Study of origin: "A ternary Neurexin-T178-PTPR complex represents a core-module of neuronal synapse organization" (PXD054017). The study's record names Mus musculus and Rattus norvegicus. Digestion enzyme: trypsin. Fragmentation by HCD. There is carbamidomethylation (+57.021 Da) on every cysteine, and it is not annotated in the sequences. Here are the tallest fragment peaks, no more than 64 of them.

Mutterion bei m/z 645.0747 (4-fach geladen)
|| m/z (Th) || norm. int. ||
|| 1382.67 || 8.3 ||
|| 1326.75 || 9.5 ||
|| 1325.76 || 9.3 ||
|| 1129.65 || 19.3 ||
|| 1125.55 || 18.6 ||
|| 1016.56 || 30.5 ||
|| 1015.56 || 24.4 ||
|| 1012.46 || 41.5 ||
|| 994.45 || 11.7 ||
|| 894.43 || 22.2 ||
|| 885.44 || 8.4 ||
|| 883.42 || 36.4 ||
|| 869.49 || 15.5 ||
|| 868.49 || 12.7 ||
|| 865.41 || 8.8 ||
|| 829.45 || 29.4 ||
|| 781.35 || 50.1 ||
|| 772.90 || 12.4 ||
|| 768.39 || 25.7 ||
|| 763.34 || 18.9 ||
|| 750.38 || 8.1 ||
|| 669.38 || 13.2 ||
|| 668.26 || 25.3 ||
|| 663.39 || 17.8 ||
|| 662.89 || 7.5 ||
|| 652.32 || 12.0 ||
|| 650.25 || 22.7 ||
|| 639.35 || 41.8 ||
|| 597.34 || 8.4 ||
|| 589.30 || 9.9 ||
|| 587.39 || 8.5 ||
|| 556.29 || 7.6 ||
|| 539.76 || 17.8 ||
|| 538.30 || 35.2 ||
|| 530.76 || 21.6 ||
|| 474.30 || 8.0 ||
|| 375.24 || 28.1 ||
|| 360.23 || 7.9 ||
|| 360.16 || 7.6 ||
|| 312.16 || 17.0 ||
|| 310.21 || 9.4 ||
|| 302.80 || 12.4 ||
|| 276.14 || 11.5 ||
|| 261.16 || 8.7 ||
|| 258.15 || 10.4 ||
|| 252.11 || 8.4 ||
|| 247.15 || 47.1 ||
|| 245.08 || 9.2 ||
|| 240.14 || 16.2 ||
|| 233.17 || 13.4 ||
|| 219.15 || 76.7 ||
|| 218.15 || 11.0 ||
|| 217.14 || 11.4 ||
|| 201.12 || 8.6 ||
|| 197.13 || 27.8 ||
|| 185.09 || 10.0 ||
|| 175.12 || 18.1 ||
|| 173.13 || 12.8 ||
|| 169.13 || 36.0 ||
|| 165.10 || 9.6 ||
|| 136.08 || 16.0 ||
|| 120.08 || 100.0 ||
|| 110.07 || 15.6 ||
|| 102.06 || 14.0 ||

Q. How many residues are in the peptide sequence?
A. The peptide is 23 residues long.

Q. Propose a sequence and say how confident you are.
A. {"HNVDDSLLTTVGSLLEDETYTVR": "secure"}

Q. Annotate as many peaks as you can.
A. b_7 781.35, y_5 639.35, y_8 1012.46, y_7 883.42, y_4 538.30, y_3 375.24, y_6 768.39, b_6 668.26, b_6-H2O 650.25, b_8 894.43, b_7-H2O 763.34, y_9 1125.55, y_1 175.12, b_10-H2O++ 539.76, int. TVG-H2O 240.14, imm Y 136.08, imm H 110.07, imm E 102.06, y_8-H2O 994.45, int. TVG 258.15, b_11-H2O++ 589.30, y_7-H2O 865.41, b_2 252.11, y_6-H2O 750.38
Likely interfering peptide: VFLMDPVIFTVAHLEAK/3 at m/z 644.02, with y_2 218.15, b_2 247.15, b_3 360.23, y_5 597.34, y_8 868.49, y_9 1015.56